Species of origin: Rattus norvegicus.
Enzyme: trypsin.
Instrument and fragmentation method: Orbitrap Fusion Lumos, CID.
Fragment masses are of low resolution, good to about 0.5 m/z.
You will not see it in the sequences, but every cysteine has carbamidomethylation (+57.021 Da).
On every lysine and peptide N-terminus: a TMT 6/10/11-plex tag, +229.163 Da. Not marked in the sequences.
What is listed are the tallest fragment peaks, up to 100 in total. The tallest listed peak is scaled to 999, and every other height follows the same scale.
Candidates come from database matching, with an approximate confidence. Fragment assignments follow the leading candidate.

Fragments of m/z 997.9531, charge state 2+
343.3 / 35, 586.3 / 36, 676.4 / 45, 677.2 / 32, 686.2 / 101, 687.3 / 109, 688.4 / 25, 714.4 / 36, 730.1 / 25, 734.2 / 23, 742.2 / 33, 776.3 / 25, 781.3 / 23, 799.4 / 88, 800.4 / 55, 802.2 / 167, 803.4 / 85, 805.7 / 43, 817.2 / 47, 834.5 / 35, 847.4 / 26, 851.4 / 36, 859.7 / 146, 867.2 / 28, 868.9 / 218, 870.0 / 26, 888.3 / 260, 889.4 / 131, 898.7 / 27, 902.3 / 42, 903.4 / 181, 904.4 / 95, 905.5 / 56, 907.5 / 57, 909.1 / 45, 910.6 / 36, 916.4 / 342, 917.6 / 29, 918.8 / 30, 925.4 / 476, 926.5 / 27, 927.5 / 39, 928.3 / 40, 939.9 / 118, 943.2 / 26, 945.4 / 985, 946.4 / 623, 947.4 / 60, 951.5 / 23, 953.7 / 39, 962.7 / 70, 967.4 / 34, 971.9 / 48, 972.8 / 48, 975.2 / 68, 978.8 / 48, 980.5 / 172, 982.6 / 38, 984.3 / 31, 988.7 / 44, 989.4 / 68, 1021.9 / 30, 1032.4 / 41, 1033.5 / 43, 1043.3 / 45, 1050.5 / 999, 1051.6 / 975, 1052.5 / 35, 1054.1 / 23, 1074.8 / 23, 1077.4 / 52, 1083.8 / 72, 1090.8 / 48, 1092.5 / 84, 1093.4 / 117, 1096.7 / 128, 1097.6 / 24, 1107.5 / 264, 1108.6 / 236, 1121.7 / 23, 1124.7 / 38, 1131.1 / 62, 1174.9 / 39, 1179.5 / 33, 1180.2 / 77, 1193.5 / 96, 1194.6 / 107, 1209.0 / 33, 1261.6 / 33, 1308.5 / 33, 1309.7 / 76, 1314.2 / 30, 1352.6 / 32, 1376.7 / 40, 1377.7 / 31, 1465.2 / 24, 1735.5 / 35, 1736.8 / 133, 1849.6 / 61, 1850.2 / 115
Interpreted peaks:
ion	m/z
y6	734.2
y8 +PG	888.3
y9 +G	945.4
y10 +F	1092.5
y11 +T	1193.5
y12 +D	1308.5
b1 +I	343.3
b3 +NE	586.3
b4 +T	687.3
b5 +D	802.2
b6 +T	903.4
b7 +F	1050.5
b8 +G	1107.5
b10 +PG	1261.6
b11 +D	1376.7
y9-NH3	928.3
b7-H2O	1032.4
b7-NH3	1033.5
b4 isotope	688.4
y8 isotope	889.4
b6 isotope	904.4
y9 isotope	946.4
b11 isotope	1377.7
Top hit: INETDTFGPGDDDEIQ (0.99)
Elemental formula: C81[13C]4H128N19[15N]O35; Precursor error: -2.0 ppm; Cleavages seen: 9 of 15; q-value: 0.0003; Neutral mass: 1993.892 Da; Peptide ends: one end was not made by the enzyme; Residues whose order the peaks leave open: N2-E3, P9-G10, D12-Q16